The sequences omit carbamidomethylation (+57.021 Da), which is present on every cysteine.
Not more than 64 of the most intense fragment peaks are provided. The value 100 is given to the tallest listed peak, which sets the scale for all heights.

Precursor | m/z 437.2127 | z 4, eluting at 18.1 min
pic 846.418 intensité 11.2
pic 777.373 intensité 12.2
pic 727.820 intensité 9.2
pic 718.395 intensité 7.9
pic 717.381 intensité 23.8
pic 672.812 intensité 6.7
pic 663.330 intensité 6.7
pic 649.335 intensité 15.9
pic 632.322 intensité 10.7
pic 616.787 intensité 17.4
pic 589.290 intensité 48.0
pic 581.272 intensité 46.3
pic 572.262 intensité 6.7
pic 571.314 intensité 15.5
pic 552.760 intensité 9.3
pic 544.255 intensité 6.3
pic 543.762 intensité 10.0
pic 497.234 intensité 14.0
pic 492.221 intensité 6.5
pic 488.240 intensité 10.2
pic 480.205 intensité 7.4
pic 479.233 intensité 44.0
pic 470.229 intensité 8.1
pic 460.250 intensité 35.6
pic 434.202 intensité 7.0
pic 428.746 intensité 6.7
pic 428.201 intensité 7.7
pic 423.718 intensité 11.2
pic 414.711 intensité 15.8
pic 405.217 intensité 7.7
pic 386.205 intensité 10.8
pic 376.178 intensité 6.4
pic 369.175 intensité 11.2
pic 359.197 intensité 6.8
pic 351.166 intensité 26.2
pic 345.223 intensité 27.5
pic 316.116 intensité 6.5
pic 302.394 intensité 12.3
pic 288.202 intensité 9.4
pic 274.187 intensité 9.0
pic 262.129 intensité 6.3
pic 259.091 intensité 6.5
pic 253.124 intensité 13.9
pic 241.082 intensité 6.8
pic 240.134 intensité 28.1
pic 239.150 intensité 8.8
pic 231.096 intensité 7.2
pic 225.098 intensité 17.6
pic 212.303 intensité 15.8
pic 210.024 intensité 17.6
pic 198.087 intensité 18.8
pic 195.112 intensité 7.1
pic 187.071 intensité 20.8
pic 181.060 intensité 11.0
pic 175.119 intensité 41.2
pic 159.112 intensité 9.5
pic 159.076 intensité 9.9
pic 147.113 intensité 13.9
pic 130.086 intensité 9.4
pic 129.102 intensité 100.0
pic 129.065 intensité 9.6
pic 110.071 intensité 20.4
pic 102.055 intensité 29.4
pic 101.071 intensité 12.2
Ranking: {"QKEQAGEEEKEDAVR": 0.99}
Mods: none; Formula: C70H116N22O30; Calculated mass: 1744.8228 Da; Error: -0.6 ppm; Bonds covered: 13 of 14; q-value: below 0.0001; Measured neutral mass: 1744.822 Da
Matched peaks:
ion	m/z
y(1)	175.119
y(2)	274.187
y(3)	345.223
y(4)	460.250
y(5)	589.290
y(6)	717.381
y(6) 2+	359.197
y(7) 2+	423.718
y(8) 2+	488.240
y(9) 2+	552.760
y(10) 2+	581.272
y(11) 2+	616.787
y(13) 3+	497.234
b(3)	386.205
y(5)-NH3	572.262
y(7)-H2O 2+	414.711
y(8)-H2O 2+	479.233
b(2)-H2O	239.150
b(2)-NH3	240.134
b(3)-NH3	369.175
b(13)-H2O 2+	727.820
a(1)	101.071
internal-AG	129.065
internal-GE-CO	159.076
internal-GE	187.071
internal-EE-CO	231.096
internal-EE-H2O	241.082
internal-EE	259.091
internal-GEE	316.116
imm. E	102.055
y(6) 13C	718.395

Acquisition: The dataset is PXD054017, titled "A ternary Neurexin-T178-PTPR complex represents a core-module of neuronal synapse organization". Species listed for the study: Mus musculus and Rattus norvegicus. Recorded for this sample: material: brain membrane fraction; treatment: none (input membranes); method: Q Exactive HF-X, HCD top25. Digestion: trypsin. The fragments were produced by HCD.